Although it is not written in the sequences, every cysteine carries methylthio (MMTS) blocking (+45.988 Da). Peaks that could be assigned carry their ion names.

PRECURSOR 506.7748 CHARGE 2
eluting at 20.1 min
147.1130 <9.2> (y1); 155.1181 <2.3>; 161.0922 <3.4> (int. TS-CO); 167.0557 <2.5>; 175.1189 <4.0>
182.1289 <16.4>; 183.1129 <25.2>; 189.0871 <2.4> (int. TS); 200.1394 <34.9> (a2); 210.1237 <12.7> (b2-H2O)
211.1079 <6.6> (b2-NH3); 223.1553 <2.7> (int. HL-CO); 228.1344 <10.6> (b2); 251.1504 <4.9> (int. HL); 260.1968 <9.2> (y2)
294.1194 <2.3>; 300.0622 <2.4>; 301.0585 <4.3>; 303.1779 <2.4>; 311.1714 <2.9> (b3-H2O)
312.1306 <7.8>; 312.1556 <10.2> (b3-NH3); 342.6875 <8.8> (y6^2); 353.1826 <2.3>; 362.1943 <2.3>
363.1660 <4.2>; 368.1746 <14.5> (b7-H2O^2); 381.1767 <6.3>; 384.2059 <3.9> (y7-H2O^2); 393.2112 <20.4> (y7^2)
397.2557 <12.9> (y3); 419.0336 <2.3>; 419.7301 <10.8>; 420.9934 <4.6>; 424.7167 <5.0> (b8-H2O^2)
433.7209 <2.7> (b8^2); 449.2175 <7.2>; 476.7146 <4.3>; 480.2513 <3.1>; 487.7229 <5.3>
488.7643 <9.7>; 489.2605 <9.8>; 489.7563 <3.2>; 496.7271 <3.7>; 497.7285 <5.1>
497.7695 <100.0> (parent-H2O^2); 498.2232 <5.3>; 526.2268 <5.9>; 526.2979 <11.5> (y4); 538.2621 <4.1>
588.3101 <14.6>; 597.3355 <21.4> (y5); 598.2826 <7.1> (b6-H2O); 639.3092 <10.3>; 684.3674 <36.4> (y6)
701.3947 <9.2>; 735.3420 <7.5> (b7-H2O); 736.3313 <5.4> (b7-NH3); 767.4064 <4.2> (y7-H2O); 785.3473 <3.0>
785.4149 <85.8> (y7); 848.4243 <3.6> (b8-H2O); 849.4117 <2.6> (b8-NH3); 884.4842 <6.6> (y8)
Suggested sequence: QVTSAEHLK
Posterior probability: 99%
Could also be: none
PTMs: none | Theoretical neutral mass: 1011.5349 Da | Explained intensity: 70% | Backbone bonds with an ion: 8 of 8 | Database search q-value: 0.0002 | Protein's organism: Mus musculus

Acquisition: Origin (species): Mus musculus. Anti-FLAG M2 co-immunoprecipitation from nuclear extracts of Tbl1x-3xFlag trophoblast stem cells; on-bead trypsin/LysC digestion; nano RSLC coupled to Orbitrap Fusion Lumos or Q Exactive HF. Experimental condition: strain: TSGFP trophoblast stem cell line; material: trophoblast stem cells; genotype: Tbl1x-3xFlag overexpression; treatment: PD0325901; dose: 3 µM; extract: anti-FLAG co-immunoprecipitation of nuclear extract, on-bead digest; method: Orbitrap Fusion Lumos. Proteins were digested with trypsin. Fragmentation method: HCD.